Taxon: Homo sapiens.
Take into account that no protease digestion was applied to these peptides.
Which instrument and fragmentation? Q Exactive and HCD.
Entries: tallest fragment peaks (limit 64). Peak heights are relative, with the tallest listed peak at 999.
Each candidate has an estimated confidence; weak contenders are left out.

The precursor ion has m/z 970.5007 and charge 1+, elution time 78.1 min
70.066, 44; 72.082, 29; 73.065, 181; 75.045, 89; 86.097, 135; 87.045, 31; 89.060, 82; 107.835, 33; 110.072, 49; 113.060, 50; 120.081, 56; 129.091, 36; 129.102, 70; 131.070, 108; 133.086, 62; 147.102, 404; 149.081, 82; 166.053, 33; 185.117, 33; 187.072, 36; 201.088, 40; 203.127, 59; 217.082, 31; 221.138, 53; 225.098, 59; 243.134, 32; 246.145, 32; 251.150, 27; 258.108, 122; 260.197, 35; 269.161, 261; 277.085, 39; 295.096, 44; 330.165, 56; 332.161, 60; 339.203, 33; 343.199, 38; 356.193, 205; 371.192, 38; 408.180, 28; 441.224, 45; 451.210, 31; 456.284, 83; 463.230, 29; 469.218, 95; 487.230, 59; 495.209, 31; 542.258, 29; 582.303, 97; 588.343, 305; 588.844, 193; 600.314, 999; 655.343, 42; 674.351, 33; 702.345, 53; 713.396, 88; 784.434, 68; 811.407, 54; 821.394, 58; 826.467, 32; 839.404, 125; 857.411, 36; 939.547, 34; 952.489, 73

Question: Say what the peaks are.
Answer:
Imm-P	70.066
Imm-L/I	86.097
Imm-H	110.072
Imm-F	120.081
b2	187.072
int EA	201.088
int SH	225.098
y2-H2O	251.150
b3	258.108
y2	269.161
int PFS	332.161
a4	343.199
y3	356.193
b4	371.192
int PFSH	469.218
y5-H2O	582.303
y5	600.314
a7	674.351
b7	702.345
y6	713.396
y7	784.434
a8	811.407
b8-H2O	821.394
b8	839.404
precursor-H2O	952.489

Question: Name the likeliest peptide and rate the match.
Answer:
* GEALPFSHL [99%]